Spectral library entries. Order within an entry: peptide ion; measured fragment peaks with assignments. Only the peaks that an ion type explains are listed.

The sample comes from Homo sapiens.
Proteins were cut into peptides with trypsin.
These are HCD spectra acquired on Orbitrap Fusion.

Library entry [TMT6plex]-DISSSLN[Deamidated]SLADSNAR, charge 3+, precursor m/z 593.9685
157.060 88 int(SS-H2O)
158.092 99 y1-NH3
173.128 201 int(IS-CO)
175.071 131 int(SS)
175.118 337 y1
201.122 89 int(IS)
202.082 64 int(SN)
203.065 84 int(N[Deamidated]S)
229.126 64 y2-NH3
230.169 765 whole tag
298.139 89 int(SLN[Deamidated]-H2O)
316.150 50 int(SLN[Deamidated])
343.174 66 y3-NH3
345.196 283 b1
430.203 55 y4-NH3
430.284 112 a2
447.230 679 y4
458.280 999 b2
545.313 317 b3
562.256 483 y5
604.349 75 a4
614.334 277 b4-H2O
632.344 364 b4
633.290 803 y6
691.381 259 a5
701.364 638 b5-H2O
719.375 667 b5
746.376 343 y7
804.461 71 a6
814.453 92 b6-H2O
832.456 135 b6
833.409 296 y8
931.412 67 y9-NH3
947.489 106 b7
948.438 426 y9
1016.503 151 b8-H2O
ID confidence: secure, 99%